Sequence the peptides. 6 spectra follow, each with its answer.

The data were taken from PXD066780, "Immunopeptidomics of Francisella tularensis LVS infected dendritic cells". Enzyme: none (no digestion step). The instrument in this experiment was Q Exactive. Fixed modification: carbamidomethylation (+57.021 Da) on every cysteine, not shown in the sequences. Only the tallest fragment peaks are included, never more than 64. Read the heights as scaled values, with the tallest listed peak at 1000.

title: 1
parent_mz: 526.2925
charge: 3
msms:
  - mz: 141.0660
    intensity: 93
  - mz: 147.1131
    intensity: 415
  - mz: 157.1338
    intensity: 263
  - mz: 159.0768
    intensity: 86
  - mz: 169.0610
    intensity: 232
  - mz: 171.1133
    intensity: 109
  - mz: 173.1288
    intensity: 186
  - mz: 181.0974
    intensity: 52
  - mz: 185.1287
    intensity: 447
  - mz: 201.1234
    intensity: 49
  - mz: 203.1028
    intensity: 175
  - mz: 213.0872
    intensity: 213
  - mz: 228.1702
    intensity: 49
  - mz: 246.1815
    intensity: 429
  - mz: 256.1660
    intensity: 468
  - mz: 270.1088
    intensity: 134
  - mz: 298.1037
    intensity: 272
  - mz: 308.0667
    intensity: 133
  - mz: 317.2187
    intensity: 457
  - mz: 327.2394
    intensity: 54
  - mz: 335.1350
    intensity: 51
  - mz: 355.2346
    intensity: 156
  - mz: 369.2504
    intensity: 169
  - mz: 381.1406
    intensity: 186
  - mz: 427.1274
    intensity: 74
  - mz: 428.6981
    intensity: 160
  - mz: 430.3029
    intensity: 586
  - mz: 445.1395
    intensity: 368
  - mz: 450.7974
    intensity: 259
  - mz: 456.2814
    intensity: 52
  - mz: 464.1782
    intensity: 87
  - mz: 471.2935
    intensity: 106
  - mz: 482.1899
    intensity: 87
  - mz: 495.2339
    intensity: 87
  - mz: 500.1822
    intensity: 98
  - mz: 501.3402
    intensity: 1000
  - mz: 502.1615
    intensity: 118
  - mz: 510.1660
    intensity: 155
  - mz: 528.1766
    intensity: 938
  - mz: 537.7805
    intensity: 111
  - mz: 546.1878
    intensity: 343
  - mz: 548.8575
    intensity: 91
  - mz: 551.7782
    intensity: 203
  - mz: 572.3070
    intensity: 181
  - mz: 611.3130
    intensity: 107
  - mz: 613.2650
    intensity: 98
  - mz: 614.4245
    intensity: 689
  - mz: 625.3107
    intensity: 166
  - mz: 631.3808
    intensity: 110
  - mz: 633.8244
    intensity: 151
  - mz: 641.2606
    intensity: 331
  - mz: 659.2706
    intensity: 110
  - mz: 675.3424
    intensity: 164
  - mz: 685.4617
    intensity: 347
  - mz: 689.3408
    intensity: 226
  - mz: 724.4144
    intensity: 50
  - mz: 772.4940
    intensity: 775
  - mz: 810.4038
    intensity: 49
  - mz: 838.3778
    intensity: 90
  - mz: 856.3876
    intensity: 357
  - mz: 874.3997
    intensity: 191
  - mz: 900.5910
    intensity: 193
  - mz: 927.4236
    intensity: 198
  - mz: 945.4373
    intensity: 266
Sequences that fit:
1. EGEM[+15.9949]TLKSALALAVK [very strong]
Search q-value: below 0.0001
Peak identities: 147.1131: y1; 157.1338: AL-CO internal; 159.0768: a2; 169.0610: b2-H2O; 171.1133: AV internal; 185.1287: AL internal; 228.1702: y2-H2O; 246.1815: y2; 256.1660: ALA internal; 298.1037: b3-H2O; 317.2187: y3; 355.2346: ALAV internal; 369.2504: ALAL internal; 430.3029: y4; 445.1395: b4-H2O; 450.7974: y9(2+); 501.3402: y5; 546.1878: b5-H2O; 548.8575: y11-H2O(2+); 614.4245: y6; 631.3808: y12(2+); 659.2706: b6-H2O; 685.4617: y7; 724.4144: y14(2+); 772.4940: y8; 874.3997: b8-H2O; 900.5910: y9; 945.4373: b9-H2O

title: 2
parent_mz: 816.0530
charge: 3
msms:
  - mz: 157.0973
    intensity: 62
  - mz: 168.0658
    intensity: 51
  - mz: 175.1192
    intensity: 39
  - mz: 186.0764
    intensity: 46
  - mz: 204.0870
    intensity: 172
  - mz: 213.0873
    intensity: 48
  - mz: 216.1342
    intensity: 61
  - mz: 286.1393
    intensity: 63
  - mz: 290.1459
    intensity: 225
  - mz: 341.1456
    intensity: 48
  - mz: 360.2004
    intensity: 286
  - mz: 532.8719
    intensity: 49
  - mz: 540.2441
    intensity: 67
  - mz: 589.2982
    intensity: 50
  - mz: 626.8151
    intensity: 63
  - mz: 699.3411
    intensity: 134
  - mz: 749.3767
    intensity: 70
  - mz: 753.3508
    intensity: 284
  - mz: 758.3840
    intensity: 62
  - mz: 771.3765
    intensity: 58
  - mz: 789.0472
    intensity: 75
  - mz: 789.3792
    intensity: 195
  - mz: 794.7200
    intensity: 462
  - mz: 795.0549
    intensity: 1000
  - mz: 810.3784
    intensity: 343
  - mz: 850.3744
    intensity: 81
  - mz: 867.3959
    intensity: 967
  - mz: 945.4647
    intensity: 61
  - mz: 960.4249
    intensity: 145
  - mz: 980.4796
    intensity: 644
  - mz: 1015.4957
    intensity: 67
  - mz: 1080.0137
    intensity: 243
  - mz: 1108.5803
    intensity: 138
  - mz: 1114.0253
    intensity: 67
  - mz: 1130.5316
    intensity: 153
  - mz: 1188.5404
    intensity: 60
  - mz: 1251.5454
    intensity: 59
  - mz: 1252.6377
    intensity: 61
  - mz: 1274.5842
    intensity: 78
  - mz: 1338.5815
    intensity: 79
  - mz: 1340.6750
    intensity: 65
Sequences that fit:
1. GVEAARDNM[+15.9949]FSGSKINYTENRA [very strong]
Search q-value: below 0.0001
Peak identities: 157.0973: b2; 216.1342: SK internal; 286.1393: b3; 360.2004: y3; 589.2982: y10-H2O(2+); 626.8151: y11(2+); 699.3411: b7; 753.3508: y6; 794.7200: precursor-CH4SO(3+); 795.0549: precursor-CH4SO(3+) iso1; 810.3784: precursor-NH3(3+); 850.3744: y7-NH3; 867.3959: y7; 960.4249: b9; 980.4796: y8; 1108.5803: y9; 1251.5454: b12; 1252.6377: y11; 1274.5842: b13-CH4SO; 1338.5815: b13

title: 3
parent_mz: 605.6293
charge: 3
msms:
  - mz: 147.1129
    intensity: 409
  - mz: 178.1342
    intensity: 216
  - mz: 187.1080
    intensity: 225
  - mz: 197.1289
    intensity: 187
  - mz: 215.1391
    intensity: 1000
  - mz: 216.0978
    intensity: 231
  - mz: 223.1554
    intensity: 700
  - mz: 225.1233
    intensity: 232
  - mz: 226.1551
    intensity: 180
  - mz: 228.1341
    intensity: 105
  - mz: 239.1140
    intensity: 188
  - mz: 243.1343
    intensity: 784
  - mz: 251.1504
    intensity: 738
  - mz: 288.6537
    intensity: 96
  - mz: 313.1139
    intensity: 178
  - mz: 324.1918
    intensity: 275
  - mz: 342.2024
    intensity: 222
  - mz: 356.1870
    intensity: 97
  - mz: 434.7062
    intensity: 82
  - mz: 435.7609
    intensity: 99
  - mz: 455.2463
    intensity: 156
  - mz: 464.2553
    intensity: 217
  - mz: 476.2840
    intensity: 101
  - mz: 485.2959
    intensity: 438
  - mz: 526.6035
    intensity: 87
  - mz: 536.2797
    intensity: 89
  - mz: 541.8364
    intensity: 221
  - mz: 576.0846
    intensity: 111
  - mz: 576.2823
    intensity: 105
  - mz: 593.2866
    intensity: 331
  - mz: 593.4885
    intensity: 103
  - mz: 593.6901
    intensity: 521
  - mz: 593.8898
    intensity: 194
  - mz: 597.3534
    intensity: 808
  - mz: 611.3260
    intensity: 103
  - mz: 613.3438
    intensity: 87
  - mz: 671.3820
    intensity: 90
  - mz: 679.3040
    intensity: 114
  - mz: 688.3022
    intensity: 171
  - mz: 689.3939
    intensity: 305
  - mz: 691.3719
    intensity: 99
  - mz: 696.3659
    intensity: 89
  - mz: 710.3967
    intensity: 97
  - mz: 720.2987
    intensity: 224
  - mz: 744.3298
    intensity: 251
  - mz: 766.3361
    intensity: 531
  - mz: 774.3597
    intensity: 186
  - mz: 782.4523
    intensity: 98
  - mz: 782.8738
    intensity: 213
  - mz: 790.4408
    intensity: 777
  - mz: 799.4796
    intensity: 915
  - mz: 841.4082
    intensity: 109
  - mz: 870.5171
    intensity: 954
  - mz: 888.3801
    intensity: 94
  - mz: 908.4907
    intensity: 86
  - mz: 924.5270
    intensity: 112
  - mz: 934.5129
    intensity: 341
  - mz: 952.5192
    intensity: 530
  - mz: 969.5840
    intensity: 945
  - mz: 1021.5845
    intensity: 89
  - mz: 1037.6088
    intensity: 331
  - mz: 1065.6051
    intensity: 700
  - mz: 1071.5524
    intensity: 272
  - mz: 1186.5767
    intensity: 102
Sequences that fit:
1. HLNTYDGSHTLRVSQS [strong]
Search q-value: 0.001
Peak identities: 216.0978: y2-H2O; 223.1554: a2; 251.1504: b2; 288.6537: y5(2+); 455.2463: y8-H2O(2+); 464.2553: y8(2+); 536.2797: y10(2+); 671.3820: y6-H2O; 689.3939: y6; 744.3298: b6; 774.3597: y14-NH3(2+); 782.8738: y14(2+); 790.4408: y7; 888.3801: b8; 1071.5524: y10; 1186.5767: y11

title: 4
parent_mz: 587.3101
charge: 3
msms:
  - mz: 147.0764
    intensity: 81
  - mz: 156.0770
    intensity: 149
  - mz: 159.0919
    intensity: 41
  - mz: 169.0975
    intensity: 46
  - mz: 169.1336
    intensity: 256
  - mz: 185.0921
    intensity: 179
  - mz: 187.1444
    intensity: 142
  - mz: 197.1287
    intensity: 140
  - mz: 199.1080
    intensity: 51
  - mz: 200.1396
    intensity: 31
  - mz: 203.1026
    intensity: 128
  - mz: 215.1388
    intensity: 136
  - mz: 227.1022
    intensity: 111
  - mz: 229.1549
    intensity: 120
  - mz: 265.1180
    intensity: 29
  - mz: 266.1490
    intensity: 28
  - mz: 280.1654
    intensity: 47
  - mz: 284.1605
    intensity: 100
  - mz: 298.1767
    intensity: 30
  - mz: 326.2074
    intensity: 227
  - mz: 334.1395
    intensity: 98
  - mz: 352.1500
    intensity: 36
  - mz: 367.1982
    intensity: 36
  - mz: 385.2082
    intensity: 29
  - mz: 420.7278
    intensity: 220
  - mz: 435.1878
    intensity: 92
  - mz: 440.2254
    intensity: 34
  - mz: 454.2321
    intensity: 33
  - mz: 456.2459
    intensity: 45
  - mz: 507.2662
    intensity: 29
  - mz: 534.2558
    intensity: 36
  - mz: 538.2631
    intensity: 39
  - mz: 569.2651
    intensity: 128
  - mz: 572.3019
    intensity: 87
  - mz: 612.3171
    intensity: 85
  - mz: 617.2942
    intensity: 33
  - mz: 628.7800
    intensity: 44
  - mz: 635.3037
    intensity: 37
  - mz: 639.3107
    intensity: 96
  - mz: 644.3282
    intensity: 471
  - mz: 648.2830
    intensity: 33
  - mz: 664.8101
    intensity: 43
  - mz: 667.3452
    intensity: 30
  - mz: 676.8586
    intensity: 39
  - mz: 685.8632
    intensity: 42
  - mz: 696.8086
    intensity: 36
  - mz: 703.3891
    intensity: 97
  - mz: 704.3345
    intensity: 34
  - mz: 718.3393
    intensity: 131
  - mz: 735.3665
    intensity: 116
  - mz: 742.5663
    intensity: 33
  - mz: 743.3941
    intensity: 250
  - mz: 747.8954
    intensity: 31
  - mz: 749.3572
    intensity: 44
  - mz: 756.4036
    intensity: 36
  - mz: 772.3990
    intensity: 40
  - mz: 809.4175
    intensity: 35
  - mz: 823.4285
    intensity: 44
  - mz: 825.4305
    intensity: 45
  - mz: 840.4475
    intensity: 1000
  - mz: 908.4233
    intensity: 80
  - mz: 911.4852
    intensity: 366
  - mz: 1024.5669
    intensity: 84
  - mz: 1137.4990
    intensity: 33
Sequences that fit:
1. SPVTSYTIAPVANRFH [very strong]
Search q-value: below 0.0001
Peak identities: 156.0770: y1; 169.0975: AP internal; 169.1336: PV-CO internal; 185.0921: b2; 187.1444: TI-CO internal; 197.1287: PV internal; 215.1388: TI internal; 265.1180: YT internal; 266.1490: b3-H2O; 280.1654: PVT-H2O internal; 284.1605: b3; 298.1767: PVT internal; 334.1395: TSY-H2O internal; 352.1500: TSY internal; 367.1982: b4-H2O; 385.2082: b4; 420.7278: y7(2+); 454.2321: b5-H2O; 456.2459: y8(2+); 617.2942: b6-H2O; 635.3037: b6; 644.3282: y5; 718.3393: b7-H2O; 743.3941: y6; 823.4285: y7-NH3; 840.4475: y7; 911.4852: y8; 1024.5669: y9

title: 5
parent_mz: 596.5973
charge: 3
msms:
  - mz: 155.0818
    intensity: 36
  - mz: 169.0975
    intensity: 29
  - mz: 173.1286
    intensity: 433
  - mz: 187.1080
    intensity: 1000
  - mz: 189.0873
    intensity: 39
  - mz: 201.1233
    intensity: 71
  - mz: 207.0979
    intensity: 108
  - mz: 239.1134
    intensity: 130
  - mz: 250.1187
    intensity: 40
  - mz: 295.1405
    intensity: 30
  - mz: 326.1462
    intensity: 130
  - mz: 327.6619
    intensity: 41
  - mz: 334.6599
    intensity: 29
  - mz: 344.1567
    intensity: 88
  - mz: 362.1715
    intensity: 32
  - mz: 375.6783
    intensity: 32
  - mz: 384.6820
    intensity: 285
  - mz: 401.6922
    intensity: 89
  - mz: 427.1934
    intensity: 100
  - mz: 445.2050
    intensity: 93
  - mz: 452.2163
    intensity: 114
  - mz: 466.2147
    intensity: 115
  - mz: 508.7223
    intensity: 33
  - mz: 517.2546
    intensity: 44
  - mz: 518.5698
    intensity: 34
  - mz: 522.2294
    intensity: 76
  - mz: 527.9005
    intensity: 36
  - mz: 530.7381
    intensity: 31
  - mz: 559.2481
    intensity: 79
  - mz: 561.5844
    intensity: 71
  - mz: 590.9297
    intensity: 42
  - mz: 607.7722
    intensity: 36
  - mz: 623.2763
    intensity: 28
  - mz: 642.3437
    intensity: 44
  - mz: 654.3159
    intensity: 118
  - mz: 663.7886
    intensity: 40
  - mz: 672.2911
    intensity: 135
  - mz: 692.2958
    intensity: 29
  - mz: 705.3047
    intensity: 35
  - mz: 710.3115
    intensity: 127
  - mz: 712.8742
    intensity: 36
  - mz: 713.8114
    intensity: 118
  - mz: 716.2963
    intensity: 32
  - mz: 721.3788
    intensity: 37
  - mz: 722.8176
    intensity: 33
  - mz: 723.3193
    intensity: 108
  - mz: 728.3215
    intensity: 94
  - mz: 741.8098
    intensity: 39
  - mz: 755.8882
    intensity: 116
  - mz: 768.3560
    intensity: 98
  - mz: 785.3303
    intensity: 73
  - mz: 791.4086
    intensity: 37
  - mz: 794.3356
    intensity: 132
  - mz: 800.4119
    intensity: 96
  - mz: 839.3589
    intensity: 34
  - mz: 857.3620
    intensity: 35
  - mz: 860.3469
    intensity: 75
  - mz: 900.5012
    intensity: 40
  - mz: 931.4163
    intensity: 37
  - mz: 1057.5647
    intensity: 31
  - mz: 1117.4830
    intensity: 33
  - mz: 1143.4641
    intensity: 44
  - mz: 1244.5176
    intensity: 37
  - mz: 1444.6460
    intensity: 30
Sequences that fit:
1. TVCRHNYEGPETHTS [very strong]
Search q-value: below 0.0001
Peak identities: 155.0818: GP internal; 173.1286: a2; 189.0873: y2-H2O; 201.1233: b2; 207.0979: y2; 239.1134: TH internal; 326.1462: y3-H2O; 327.6619: b5(2+); 344.1567: y3; 375.6783: b6-H2O(2+); 384.6820: b6(2+); 427.1934: y4-H2O; 445.2050: y4; 466.2147: b7(2+); 517.2546: b4; 530.7381: b8(2+); 559.2481: b9(2+); 607.7722: b10(2+); 654.3159: b5; 672.2911: b11(2+); 710.3115: y7-H2O; 713.8114: b12-H2O(2+); 722.8176: b12(2+); 728.3215: y7; 768.3560: b6; 785.3303: y13-H2O(2+); 794.3356: y13(2+); 839.3589: y8-H2O; 857.3620: y8; 931.4163: b7; 1117.4830: b9

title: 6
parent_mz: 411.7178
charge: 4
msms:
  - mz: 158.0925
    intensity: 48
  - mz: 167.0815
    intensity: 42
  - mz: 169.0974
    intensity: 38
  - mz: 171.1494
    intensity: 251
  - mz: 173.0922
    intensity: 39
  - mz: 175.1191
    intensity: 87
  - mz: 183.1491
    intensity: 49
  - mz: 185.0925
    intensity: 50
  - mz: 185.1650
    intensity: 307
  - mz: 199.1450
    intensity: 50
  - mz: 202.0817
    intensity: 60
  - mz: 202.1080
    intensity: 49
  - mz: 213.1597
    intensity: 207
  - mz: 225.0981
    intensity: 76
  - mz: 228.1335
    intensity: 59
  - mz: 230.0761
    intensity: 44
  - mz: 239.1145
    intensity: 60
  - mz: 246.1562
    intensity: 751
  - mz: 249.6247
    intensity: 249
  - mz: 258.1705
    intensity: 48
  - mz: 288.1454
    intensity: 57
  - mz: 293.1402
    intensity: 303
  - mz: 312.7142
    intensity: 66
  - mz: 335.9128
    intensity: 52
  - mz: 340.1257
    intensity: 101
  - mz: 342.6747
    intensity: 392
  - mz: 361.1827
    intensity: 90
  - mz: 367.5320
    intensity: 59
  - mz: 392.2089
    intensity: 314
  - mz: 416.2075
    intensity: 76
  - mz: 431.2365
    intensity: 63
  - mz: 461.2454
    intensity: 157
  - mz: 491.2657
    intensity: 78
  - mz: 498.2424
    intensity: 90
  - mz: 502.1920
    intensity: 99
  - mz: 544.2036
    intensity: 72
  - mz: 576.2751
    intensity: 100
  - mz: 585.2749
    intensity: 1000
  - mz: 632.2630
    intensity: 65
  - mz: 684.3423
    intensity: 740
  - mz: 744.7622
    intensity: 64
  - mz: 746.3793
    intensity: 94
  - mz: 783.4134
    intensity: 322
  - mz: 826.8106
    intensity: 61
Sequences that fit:
1. NDYKGAVIVVSHDAR [very strong]
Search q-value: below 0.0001
Peak identities: 158.0925: y1-NH3; 171.1494: VV-CO internal; 175.1191: y1; 185.1650: VI-CO internal; 199.1450: VV internal; 202.0817: a2; 213.1597: VI internal; 225.0981: SH internal; 228.1335: GAV internal; 230.0761: b2; 246.1562: y2; 249.6247: y4(2+); 293.1402: y5(2+); 340.1257: SHD internal; 342.6747: y6(2+); 361.1827: y3; 392.2089: y7(2+); 498.2424: y4; 585.2749: y5; 632.2630: b6-NH3; 684.3423: y6; 783.4134: y7